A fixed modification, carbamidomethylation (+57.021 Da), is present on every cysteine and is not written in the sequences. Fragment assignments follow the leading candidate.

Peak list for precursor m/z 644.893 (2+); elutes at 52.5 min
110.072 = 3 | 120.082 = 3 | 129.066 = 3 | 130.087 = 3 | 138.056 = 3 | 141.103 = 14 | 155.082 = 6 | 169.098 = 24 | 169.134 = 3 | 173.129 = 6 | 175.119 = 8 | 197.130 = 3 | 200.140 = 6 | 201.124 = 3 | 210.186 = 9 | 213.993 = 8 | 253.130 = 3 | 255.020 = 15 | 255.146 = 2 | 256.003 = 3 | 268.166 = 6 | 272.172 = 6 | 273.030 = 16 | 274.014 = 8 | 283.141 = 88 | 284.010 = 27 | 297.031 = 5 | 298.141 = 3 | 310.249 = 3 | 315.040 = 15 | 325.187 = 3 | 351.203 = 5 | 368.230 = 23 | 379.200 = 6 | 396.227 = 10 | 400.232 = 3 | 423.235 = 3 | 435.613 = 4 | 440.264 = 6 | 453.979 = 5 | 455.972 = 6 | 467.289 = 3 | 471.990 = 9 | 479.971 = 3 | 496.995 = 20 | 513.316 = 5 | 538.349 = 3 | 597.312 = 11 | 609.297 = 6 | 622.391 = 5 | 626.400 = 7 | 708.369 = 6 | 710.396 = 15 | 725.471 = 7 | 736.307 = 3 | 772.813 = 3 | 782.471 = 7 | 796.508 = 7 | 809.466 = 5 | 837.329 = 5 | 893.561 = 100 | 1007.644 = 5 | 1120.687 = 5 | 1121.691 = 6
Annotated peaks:
175.119,y1
272.172,y2
400.232,y3
513.316,y4
626.400,y5
725.471,y6
796.508,y7
893.561,y8
1120.687,y10
169.098,b2
283.141,b3
396.227,b4
379.200,b4-NH3
141.103,a2
255.146,a3
368.230,a4
268.166,int. PAV
325.187,int. NLP
622.391,int. PAVLLQ
1121.691,y10 13C
Putative peptide: PANLPAVLLQPR (99%)
Elemental formula: C59H101N17O15; Calculated mass: 1287.7663 Da; Bonds covered: 10 of 11; Source protein: Host cell factor 1 (HCFC1, P51610); Species: Homo sapiens; Precursor neutral mass: 1287.771 Da; Residues whose order the peaks leave open: P1-A2

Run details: This sample is of Homo sapiens origin. The spectra were recorded with HCD fragmentation.